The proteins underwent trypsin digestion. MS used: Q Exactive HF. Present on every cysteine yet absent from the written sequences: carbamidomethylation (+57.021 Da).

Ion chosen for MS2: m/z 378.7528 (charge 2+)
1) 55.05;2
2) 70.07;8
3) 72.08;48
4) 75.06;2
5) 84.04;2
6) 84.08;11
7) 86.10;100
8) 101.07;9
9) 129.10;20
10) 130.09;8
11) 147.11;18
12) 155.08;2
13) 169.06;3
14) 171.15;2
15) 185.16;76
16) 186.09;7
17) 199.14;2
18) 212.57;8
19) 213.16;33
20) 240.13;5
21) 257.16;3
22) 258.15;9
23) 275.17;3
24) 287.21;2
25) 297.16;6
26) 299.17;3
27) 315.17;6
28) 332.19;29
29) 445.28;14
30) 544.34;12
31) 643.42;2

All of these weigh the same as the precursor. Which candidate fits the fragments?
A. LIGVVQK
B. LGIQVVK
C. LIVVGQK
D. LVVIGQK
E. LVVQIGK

D, that is, LVVIGQK. Series b and y, matched ions: 3 for A, 2 for B, 4 for C, 7 for D and 5 for E.

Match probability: 99%
Explained peaks: 72.08 -> V immonium, 84.04 -> Q-NH3 immonium, 84.08 -> K-NH3 immonium, 86.10 -> L/I immonium, 101.07 -> Q immonium, 129.10 -> y1-H2O, 130.09 -> y1-NH3, 147.11 -> y1, 171.15 -> VV-CO internal, 185.16 -> a2, 186.09 -> GQ internal, 199.14 -> VV internal, 213.16 -> b2, 257.16 -> y2-H2O, 258.15 -> y2-NH3, 275.17 -> y2, 299.17 -> IGQ internal, 315.17 -> y3-NH3, 332.19 -> y3, 445.28 -> y4, 544.34 -> y5, 643.42 -> y6